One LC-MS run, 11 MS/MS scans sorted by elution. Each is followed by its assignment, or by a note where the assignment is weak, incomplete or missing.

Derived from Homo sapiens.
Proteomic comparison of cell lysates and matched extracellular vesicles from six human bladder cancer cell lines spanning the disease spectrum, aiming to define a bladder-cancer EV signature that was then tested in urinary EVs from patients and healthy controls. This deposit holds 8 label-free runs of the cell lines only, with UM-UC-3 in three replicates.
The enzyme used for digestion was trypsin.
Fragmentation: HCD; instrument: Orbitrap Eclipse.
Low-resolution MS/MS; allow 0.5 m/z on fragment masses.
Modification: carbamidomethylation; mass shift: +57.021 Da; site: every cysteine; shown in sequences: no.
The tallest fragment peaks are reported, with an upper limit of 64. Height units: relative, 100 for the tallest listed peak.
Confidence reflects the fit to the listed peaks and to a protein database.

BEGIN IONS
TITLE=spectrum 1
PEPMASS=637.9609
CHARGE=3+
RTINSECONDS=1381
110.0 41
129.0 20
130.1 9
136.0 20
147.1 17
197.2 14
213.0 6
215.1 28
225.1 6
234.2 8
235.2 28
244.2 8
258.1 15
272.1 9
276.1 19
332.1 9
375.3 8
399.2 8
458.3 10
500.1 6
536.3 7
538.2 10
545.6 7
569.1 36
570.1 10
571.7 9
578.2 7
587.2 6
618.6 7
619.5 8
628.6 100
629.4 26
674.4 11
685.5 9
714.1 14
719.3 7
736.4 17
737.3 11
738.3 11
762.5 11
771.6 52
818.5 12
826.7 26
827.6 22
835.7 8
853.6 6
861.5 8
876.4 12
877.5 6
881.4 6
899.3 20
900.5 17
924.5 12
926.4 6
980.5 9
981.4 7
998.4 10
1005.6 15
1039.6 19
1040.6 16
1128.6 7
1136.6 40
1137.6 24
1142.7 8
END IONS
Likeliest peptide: EIQN[+0.9840]GNLHESDSESVPR
How sure: 0.90
Runners-up: EIQNGN[+0.9840]LHESDSESVPR (prob. 0.10)
Monoisotopic mass: 1910.8606 Da
Fragment matches for the first candidate:
* 628.6 = y11++
* 771.6 = y14++ or b14++
* 110.0 = imm. H
* 215.1 = a2
* 1005.6 = y9
* 714.1 = y13++
* 876.4 = y8
* 762.5 = b14-H2O++ or y14-H2O++
* 674.4 = y6
* 458.3 = y4
* 272.1 = y2
* 685.5 = y12++
* 571.7 = y10++
* 619.5 = y11-H2O++ or b11++
* 1142.7 = y10
* 835.7 = y15++
* 587.2 = y5
* 877.5 = y8 isotope
* 225.1 = b2-H2O

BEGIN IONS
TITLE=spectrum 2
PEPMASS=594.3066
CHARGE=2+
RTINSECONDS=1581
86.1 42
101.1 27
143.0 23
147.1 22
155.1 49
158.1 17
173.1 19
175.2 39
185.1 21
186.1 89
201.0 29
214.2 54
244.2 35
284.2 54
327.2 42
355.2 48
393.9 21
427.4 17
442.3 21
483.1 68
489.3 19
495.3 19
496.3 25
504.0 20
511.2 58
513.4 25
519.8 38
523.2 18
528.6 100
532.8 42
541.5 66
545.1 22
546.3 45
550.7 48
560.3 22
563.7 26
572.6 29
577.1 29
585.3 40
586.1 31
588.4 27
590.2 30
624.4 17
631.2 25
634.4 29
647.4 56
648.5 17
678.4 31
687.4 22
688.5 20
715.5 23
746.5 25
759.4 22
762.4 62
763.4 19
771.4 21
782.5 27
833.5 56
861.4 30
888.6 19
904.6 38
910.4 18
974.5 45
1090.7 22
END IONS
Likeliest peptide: PGEASVFQQPK
How sure: 0.99
Monoisotopic mass: 1186.5982 Da
Fragment matches:
* 833.5 = y7
* 647.4 = y5
* 284.2 = b3
* 155.1 = b2
* 355.2 = b4
* 585.3 = parent-H2O++
* 904.6 = y8
* 244.2 = y2
* 746.5 = y6
* 1090.7 = y10
* 147.1 = y1
* 442.3 = b5
* 648.5 = y5 isotope

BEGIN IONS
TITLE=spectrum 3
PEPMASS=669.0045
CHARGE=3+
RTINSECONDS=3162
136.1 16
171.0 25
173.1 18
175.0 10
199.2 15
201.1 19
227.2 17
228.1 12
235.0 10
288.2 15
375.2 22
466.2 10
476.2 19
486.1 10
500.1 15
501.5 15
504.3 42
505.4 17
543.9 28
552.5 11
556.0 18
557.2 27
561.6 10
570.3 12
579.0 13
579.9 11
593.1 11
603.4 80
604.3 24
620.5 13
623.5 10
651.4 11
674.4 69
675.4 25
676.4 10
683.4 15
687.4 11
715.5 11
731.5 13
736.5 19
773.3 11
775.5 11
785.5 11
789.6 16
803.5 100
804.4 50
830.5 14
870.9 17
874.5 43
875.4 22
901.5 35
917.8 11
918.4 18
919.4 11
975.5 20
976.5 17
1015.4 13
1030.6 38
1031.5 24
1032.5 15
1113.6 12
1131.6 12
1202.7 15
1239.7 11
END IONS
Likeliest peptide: VAAPHPAEGAETAEAVELSR
How sure: 0.99
Monoisotopic mass: 2003.9912 Da
Fragment matches:
* 803.5 = y7
* 603.4 = y5
* 674.4 = y6
* 804.4 = y7 isotope
* 874.5 = y8
* 504.3 = y4
* 1030.6 = b11
* 901.5 = b10
* 675.4 = y6 isotope
* 171.0 = b2
* 1031.5 = b11 isotope
* 604.3 = y5 isotope
* 375.2 = y3
* 875.4 = y8 isotope
* 975.5 = y9
* 476.2 = b5
* 918.4 = y18++
* 505.4 = y4 isotope
* 1202.7 = b13
* 830.5 = b9
* 1113.6 = b12-H2O
* 1131.6 = b12
* 773.3 = b8
* 175.0 = y1

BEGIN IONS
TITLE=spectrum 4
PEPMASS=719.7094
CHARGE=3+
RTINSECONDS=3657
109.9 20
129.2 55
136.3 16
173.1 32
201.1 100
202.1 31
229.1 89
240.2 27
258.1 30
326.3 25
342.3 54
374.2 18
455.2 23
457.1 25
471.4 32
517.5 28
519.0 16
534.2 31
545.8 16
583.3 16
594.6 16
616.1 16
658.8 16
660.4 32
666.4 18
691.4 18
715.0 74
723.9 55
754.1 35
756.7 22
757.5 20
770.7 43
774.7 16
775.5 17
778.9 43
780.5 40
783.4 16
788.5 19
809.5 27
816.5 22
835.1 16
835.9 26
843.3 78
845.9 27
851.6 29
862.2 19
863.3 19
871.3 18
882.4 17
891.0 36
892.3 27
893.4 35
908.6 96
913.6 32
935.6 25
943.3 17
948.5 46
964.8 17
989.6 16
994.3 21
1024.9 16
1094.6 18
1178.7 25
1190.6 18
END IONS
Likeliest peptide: DILLQQQQQ[+0.9840]LGHGGPEAAPR
How sure: 0.50
Runners-up: DILLQQQQ[+0.9840]QLGHGGPEAAPR (prob. 0.15); DILLQQQ[+0.9840]QQLGHGGPEAAPR (prob. 0.15); TVGTPIASVPGSTNTGTVPGSEK (prob. 0.10)
Fragment matches for the first candidate:
* 201.1 = a2
* 908.6 = y17++
* 229.1 = b2
* 723.9 = y14++
* 342.3 = b3
* 948.5 = y10
* 754.1 = y8
* 455.2 = b4
* 109.9 = imm. H
* 1190.6 = y12
* 964.8 = y18++
* 943.3 = b18++
* 583.3 = b5

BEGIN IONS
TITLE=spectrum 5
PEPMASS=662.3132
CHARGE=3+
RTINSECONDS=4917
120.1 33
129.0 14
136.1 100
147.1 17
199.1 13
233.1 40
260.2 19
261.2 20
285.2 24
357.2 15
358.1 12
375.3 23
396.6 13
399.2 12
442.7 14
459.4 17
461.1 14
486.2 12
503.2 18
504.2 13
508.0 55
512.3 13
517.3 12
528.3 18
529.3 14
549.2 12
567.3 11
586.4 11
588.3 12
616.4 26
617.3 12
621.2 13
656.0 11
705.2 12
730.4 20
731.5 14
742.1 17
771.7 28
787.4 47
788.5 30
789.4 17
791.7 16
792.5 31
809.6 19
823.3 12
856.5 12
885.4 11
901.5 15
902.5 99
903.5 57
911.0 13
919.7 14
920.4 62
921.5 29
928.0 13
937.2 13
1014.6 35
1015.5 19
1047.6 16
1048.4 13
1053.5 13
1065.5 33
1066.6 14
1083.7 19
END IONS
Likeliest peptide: LFFHCSQYN[+0.9840]GNLQDLK
How sure: 0.80
Runners-up: LFFHCSQYNGN[+0.9840]LQDLK (prob. 0.15)
Fragment matches for the first candidate:
* 136.1 = imm. Y
* 902.5 = y8
* 920.4 = b7
* 903.5 = y8 isotope
* 787.4 = y7
* 233.1 = a2
* 120.1 = imm. F
* 1065.5 = y9
* 792.5 = b6
* 788.5 = y7 isotope
* 921.5 = b7 isotope
* 616.4 = y5
* 375.3 = y3
* 261.2 = b2
* 730.4 = y6
* 260.2 = y2
* 503.2 = y4
* 147.1 = y1
* 742.1 = b12++
* 1047.6 = y9-H2O
* 357.2 = y3-H2O
* 1066.6 = y9 isotope
* 911.0 = b15-H2O++
* 1048.4 = y9-H2O isotope
* 396.6 = b6++
* 517.3 = a4
* 617.3 = y5 isotope

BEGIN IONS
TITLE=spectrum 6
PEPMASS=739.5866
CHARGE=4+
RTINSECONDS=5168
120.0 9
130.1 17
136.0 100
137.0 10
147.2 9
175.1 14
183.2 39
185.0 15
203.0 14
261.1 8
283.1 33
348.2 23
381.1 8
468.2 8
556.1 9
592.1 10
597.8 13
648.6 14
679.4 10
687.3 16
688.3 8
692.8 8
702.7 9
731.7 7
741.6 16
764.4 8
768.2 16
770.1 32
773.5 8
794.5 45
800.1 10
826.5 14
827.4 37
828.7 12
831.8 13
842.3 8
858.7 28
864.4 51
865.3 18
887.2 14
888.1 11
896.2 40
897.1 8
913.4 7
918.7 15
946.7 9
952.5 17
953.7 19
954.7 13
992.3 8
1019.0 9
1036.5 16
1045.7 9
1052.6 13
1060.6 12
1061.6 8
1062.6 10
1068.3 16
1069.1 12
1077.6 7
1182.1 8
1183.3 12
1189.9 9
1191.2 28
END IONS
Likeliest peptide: TTYPIDETMIHN[+0.9840]GPPHNSNFGYSYAK
How sure: 0.95
Monoisotopic mass: 2954.3181 Da
Fragment matches:
* 136.0 = imm. Y
* 864.4 = y23+++
* 896.2 = y16++
* 827.4 = y15++
* 770.1 = y14++
* 348.2 = b3-H2O
* 952.5 = y17++ or y25+++
* 130.1 = y1-NH3
* 741.6 = y13++
* 1036.5 = y9
* 1068.3 = y19++
* 918.7 = y24+++
* 185.0 = b2-H2O
* 175.1 = a2
* 203.0 = b2
* 597.8 = y16+++
* 831.8 = y22+++
* 679.4 = y18+++
* 147.2 = y1
* 120.0 = imm. F
* 381.1 = y3
* 468.2 = y4
* 692.8 = y12++
* 913.4 = b24+++

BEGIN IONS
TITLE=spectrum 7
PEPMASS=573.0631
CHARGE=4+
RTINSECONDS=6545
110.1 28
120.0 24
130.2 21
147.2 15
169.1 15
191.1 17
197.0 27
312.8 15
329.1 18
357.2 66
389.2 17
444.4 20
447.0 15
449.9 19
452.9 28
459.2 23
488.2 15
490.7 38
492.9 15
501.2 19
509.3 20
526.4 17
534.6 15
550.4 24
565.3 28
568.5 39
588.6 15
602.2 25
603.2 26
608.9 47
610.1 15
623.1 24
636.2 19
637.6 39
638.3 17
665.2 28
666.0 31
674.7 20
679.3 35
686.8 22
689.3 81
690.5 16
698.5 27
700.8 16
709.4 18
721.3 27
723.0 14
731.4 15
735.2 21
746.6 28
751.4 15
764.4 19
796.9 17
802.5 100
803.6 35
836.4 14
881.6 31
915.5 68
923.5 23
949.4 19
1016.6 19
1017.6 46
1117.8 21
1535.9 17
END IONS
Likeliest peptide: PVETHSLQMLHTILSTGSPLK
How sure: 0.99
Monoisotopic mass: 2288.2199 Da
Fragment matches:
* 802.5 = y8
* 689.3 = y7
* 915.5 = y9
* 357.2 = y3
* 637.6 = b11++
* 803.6 = y8 isotope
* 679.3 = b12-H2O++ or b12-NH3++
* 110.1 = imm. H
* 698.5 = y19+++
* 197.0 = b2
* 602.2 = y6
* 459.2 = b12+++
* 923.5 = b17++
* 444.4 = y4
* 501.2 = y5
* 764.4 = b7
* 1016.6 = y10
* 690.5 = y7 isotope
* 147.2 = y1
* 731.4 = y20+++
* 169.1 = a2
* 447.0 = b8++

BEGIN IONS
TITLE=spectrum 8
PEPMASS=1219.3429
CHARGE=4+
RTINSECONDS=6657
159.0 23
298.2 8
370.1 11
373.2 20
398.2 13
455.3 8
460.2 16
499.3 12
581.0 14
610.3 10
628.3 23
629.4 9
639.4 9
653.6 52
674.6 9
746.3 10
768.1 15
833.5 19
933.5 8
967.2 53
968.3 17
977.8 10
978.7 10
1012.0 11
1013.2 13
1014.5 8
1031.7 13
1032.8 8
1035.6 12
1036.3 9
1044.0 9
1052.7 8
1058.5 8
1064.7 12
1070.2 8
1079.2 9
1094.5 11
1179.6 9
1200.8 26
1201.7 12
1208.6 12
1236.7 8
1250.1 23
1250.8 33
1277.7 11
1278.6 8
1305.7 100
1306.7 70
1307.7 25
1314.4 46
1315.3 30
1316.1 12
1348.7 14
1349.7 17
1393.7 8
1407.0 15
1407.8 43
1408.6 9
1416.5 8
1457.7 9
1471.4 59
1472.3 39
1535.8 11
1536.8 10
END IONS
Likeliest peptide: no peptide assigned

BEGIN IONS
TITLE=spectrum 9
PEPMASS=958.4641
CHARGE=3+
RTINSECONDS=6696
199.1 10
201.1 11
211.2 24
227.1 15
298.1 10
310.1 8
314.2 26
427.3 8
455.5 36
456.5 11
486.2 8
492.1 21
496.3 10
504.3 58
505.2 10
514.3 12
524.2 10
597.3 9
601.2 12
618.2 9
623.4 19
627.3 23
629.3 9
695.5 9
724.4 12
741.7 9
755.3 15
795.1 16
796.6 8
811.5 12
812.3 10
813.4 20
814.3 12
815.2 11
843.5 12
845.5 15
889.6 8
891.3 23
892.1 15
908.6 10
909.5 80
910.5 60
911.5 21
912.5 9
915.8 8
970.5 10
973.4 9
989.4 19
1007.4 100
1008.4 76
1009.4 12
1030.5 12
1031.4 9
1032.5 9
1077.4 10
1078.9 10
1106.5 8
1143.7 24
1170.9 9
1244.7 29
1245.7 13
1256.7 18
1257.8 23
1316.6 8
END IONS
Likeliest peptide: EAEALLQSMGLTPESPIVPPPMS[+79.9663]PSSK
How sure: 0.70
Runners-up: EAEALLQSMGLTPESPIVPPPMSPSS[+79.9663]K (prob. 0.15); EAEALLQSMGLTPESPIVPPPMSPS[+79.9663]SK (prob. 0.10)
Fragment matches for the first candidate:
* 1007.4 = y9
* 909.5 = y9-H3PO4
* 1008.4 = y9 isotope
* 910.5 = y8
* 504.3 = y9++
* 455.5 = y9-H3PO4++ or y8++
* 1244.7 = b12
* 1143.7 = b11
* 627.3 = b6
* 911.5 = y8 isotope
* 813.4 = y7
* 1245.7 = b12 isotope
* 1030.5 = b10
* 814.3 = y7 isotope
* 514.3 = b5
* 201.1 = b2
* 496.3 = b5-H2O
* 1031.4 = b10 isotope
* 1316.6 = y12
* 1106.5 = y10

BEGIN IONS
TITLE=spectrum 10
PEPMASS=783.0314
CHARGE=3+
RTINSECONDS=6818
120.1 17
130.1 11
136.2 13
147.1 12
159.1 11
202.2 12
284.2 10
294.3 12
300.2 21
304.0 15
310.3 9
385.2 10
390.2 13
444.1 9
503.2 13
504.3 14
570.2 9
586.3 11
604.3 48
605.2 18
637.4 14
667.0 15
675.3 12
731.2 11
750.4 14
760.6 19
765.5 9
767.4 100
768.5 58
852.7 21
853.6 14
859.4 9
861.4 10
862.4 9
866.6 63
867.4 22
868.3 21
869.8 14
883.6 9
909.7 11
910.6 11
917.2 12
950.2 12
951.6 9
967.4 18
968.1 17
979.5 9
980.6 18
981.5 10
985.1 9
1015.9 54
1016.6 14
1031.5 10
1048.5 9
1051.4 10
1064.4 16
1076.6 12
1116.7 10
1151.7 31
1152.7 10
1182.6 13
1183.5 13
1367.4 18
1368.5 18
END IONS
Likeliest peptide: NSDPNDPN[+0.9840]REMVVQLLDDFK
How sure: 0.40
Runners-up: NSDPN[+0.9840]DPNREMVVQLLDDFK (prob. 0.25); NSDPNDPNREMVVQ[+0.9840]LLDDFK (prob. 0.20)
Fragment matches for the first candidate:
* 1015.9 = y17++
* 604.3 = y10++
* 967.4 = y16++
* 120.1 = imm. F
* 637.4 = y5
* 750.4 = y6
* 294.3 = y2
* 147.1 = y1
* 202.2 = b2
* 1076.6 = y9
* 910.6 = y15++
* 130.1 = y1-NH3
* 861.4 = y7-NH3

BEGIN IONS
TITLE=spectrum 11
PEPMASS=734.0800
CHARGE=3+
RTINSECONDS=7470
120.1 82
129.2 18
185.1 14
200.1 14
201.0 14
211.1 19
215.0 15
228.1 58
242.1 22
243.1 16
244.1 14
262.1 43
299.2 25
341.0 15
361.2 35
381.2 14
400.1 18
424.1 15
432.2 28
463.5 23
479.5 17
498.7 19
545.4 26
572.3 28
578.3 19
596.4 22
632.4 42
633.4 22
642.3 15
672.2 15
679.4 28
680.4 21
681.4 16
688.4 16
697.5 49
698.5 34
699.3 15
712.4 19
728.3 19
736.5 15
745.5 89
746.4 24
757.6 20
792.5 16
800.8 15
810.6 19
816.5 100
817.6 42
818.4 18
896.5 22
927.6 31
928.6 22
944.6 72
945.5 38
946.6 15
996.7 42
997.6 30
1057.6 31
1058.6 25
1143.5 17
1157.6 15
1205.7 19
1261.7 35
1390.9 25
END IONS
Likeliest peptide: VQAPTVTIEGFLQALSLAVDK
How sure: 0.99
Monoisotopic mass: 2199.2151 Da
Fragment matches:
* 816.5 = y8
* 745.5 = y7
* 120.1 = imm. F
* 944.6 = y9
* 228.1 = b2
* 697.5 = b7
* 262.1 = y2
* 996.7 = b10
* 817.6 = y8 isotope
* 632.4 = y6
* 945.5 = y9 isotope
* 361.2 = y3
* 1261.7 = y12
* 927.6 = y9-NH3
* 1057.6 = y10
* 997.6 = b10 isotope
* 679.4 = b7-H2O
* 432.2 = y4
* 572.3 = b11++
* 545.4 = y5
* 1058.6 = y10 isotope
* 299.2 = b3
* 1390.9 = y13
* 746.4 = y7 isotope
* 928.6 = y9-NH3 isotope
* 633.4 = y6 isotope
* 596.4 = b6
* 578.3 = b6-H2O
* 810.6 = b8
* 211.1 = b2-NH3
* 498.7 = b10++
* 129.2 = y1-H2O
* 1143.5 = b11
* 792.5 = b8-H2O